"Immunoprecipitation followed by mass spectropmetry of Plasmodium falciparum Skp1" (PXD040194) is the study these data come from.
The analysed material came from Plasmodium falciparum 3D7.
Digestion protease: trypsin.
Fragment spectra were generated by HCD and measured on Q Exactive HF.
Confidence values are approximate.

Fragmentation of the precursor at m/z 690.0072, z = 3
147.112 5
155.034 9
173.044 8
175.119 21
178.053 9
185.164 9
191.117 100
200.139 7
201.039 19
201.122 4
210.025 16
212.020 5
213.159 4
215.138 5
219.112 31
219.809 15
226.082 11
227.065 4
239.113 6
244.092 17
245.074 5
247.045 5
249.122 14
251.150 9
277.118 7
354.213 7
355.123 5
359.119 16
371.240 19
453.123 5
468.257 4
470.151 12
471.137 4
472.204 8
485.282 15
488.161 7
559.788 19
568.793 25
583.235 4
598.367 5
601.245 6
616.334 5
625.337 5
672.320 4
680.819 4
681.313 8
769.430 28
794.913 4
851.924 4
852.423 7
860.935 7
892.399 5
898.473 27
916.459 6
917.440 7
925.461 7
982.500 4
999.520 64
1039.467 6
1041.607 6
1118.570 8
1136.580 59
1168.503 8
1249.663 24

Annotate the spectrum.
175.119 (y_1); 371.240 (y_3); 485.282 (y_4); 598.367 (y_5); 769.430 (y_7); 898.473 (y_8); 999.520 (y_9); 1136.580 (y_10); 568.793 (y_10 2+); 1249.663 (y_11); 625.337 (y_11 2+); 860.935 (y_15 2+); 925.461 (y_16 2+); 219.112 (b_2); 354.213 (y_3-NH3); 468.257 (y_4-NH3); 982.500 (y_9-NH3); 1118.570 (y_10-H2O); 559.788 (y_10-H2O 2+); 616.334 (y_11-H2O 2+); 794.913 (y_14-H2O 2+); 851.924 (y_15-H2O 2+); 852.423 (y_15-NH3 2+); 191.117 (a_2); 226.082 (internal EN-H2O); 227.065 (internal ED-H2O); 239.113 (internal HT); 244.092 (internal EN); 245.074 (internal ED); 249.122 (internal FE-CO); 251.150 (internal IH); 277.118 (internal FE); 359.119 (internal NED); 472.204 (internal NEDI); 488.161 (internal ENED)

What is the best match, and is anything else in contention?
AFENEDIIHTEGNINPVR, probability 99%

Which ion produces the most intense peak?
m/z 191.117, ion a_2, the first 2 residues (AF), charge 1+, minus CO.

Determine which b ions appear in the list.
b2.

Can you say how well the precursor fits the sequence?
-1.1 ppm, based on a calculated m/z of 690.0080.